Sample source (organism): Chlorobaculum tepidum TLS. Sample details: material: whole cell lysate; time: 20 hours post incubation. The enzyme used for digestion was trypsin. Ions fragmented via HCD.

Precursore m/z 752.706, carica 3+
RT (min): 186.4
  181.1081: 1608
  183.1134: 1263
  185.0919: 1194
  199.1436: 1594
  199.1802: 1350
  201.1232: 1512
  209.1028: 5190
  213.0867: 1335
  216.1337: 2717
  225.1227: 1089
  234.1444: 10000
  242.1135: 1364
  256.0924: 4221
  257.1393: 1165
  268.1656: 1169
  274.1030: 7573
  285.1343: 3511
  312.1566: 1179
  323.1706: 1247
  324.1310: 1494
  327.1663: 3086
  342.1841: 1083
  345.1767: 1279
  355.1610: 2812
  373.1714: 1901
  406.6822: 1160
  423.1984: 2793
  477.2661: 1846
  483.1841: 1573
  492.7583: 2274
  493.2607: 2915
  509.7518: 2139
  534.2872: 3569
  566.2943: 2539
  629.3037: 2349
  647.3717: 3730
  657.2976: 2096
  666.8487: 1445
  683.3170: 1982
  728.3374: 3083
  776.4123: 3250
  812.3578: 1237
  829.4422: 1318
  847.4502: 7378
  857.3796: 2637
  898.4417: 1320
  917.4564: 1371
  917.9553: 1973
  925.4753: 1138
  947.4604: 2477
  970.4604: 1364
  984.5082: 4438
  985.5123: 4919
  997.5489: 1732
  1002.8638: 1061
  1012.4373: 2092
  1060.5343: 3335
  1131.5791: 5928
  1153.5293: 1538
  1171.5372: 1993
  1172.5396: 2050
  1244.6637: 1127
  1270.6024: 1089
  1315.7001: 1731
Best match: HADVPYEEALALGALAFFGDK with a sodium ion in place of a proton (+21.982 Da) (unlocalised) 0.90
Source protein: Alanine--tRNA ligase (alaS, Q8KG04)
Organism: Chlorobaculum tepidum
Peak assignments: a2 at 181.1081 | b2 at 209.1028 | int(DVP) at 312.1566 | b3 at 324.1310 | b7^2+ at 406.6822 | b4 at 423.1984 | y11^2+ at 566.2943 | b6 at 683.3170 | b7 at 812.3578 | y17^2+ at 917.4564 | y17^2+ 13C at 917.9553 | y9 at 947.4604 | b9 at 1012.4373 | y10 at 1060.5343 | y11 at 1131.5791 | y12 at 1244.6637 | y13 at 1315.7001